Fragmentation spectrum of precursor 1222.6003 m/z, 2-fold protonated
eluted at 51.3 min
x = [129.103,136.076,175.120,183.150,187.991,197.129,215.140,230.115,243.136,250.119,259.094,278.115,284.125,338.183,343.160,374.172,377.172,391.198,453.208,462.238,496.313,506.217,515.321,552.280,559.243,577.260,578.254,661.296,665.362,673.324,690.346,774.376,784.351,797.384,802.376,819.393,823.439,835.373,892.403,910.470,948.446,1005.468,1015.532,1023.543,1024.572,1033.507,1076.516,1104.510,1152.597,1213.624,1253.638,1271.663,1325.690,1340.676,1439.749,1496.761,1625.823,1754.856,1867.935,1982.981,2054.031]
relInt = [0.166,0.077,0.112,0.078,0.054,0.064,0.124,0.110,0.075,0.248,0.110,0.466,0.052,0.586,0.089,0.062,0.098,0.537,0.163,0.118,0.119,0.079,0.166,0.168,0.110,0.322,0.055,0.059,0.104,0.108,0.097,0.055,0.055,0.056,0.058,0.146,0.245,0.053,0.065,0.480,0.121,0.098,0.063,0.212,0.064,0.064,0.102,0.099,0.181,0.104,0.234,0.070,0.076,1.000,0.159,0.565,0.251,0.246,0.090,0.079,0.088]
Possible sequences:
1) NYIADLEEGVSTEISGTIVDYR (confidence 0.99)
PTMs: none
Calculated mass: 2443.1755 Da
Error: +4.3 ppm
Share of listed intensity explained: 80%
Bond coverage: 19 of 21
Protein match: Replication protein A (rpa, Q6LYF9)
Residues: 500-521
Protein's organism: Methanococcus maripaludis
Identified fragments: 1340.676: y12 | 338.183: y2 | 1496.761: y14 | 391.198: b3 | 910.470: y8 | 278.115: b2 | 577.260: b5 | 1625.823: y15 | 250.119: a2 | 1754.856: y16 | 823.439: y7 | 1253.638: y11 | 1023.543: y9 | 1152.597: y10 | 552.280: y4 | 453.208: y3 | 1439.749: y13 | 819.393: b7 | 215.140: internal-TI | 948.446: b8 | 462.238: b4 | 175.120: y1 | 259.094: internal-EE | 559.243: b5-H2O | 673.324: b6-NH3 | 665.362: y5 | 1104.510: b10 | 1005.468: b9 | 690.346: b6 | 1867.935: y17 | 2054.031: y19 | 1982.981: y18 | 136.076: Y immonium | 243.136: internal-LE | 197.129: internal-TI-H2O | 374.172: b3-NH3 | 802.376: b7-NH3

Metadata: Species listed for the study: Nitratidesulfovibrio vulgaris str. Hildenborough and Methanococcus maripaludis S2. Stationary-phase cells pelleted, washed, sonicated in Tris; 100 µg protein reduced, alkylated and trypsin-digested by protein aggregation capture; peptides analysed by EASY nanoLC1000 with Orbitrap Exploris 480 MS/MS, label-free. The sample: treatment: monoculture; material: whole cells; medium: CCMA medium, anaerobic, 37 °C; time: stationary phase. The protein sample was treated with trypsin for digestion. MS/MS on Orbitrap Exploris 480, fragmentation by HCD.